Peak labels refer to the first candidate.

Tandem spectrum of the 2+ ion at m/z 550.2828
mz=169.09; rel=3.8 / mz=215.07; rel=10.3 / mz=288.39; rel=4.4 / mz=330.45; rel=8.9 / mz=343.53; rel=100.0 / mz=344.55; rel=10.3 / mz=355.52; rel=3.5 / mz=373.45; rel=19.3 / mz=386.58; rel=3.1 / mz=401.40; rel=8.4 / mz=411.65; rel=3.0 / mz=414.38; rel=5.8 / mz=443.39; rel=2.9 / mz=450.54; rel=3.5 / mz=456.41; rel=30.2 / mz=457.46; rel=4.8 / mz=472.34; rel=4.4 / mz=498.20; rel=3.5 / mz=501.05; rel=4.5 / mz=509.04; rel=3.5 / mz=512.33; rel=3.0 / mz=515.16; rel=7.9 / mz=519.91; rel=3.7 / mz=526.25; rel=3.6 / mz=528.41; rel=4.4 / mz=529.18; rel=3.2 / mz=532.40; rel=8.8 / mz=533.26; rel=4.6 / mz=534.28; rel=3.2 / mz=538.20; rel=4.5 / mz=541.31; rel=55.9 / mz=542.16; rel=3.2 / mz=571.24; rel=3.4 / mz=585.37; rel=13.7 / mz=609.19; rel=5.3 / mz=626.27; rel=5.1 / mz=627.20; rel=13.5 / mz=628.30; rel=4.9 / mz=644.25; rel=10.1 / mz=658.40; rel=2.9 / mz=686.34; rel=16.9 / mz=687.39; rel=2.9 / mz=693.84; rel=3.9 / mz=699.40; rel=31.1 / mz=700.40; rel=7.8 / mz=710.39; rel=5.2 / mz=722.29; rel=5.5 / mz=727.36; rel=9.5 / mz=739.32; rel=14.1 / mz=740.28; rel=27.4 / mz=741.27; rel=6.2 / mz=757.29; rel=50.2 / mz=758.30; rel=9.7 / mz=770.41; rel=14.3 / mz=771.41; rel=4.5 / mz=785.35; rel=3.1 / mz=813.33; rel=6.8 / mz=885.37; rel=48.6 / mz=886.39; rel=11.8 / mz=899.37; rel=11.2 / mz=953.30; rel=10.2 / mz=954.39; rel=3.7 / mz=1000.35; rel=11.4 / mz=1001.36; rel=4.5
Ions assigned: 343.53 y(3) +PVK | 456.41 y(4) +I | 585.37 y(5) +E | 699.40 y(6) +N | 770.41 y(7) +A | 885.37 y(8) +D | 443.39 y(8)++ | 1000.35 y(9) +D | 215.07 b(2) +VD | 401.40 b(4) +DA | 515.16 b(5) +N | 644.25 b(6) +E | 757.29 b(7) +I | 953.30 b(9) +PV | 498.20 b(5)-NH3 | 626.27 b(6)-H2O | 627.20 b(6)-NH3 | 739.32 b(7)-H2O | 740.28 b(7)-NH3 | 541.31 parent-H2O++ | 457.46 y(4) isotope | 628.30 b(6)-NH3 isotope | 700.40 y(6) isotope | 741.27 b(7)-NH3 isotope | 758.30 b(7) isotope | 771.41 y(7) isotope | 886.39 y(8) isotope | 954.39 b(9) isotope | 1001.36 y(9) isotope
Call: VDDANEIPVK (99%)
Calculated monoisotopic mass: 1098.5557 Da; Matched intensity: 73%; Backbone bonds with an ion: 8 of 9; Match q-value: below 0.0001; Precursor neutral mass: 1098.551 Da; Residues the ladder does not order: P8-V9

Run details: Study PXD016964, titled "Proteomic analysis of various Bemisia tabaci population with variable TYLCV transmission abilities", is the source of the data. Origin (species): Bemisia tabaci. Sample conditions: material: whole adult insects; medium: cotton seedlings. Proteins were digested with trypsin. Note that the instrument was LTQ Orbitrap Velos. Fragment masses are of low resolution, good to about 0.5 m/z.